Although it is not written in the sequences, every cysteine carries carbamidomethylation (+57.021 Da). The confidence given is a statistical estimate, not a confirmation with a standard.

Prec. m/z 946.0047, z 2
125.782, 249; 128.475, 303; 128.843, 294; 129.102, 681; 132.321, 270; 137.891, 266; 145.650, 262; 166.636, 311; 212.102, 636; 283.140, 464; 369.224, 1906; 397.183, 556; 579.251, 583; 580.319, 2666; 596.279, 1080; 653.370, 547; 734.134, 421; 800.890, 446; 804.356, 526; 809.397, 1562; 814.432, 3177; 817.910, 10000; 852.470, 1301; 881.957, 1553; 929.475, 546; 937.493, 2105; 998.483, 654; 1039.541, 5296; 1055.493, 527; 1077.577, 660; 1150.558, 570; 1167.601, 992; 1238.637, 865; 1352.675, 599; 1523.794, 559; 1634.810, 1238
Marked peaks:
y3: 369.22
y5: 580.32
y7: 814.43
y9: 1039.54
y10: 1167.60
y11: 1238.64
y12: 1352.68
y15: 1634.81
y15 2+: 817.91
y16 2+: 881.96
b6: 653.37
b8: 852.47
b10: 1077.58
y15-NH3 2+: 809.40
prec-NH3 2+: 937.49
internal-PN: 212.10
internal-PNA: 283.14
internal-PNAN: 397.18
internal-PNANAQ: 596.28
Peptide: KKPNANAQPQPHPNPPR, confident
Modified residues: none; Chemical formula: C82H131N29O23; Error: -1.3 ppm; Matched intensity: 83%; Cleavages seen: 9 of 16; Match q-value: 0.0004; Order taken from the database: P3-A5, P9-Q10, P11-H12, P13-N14, P15-R17

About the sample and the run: The digestion used trypsin. Instrument for these spectra: Orbitrap Fusion.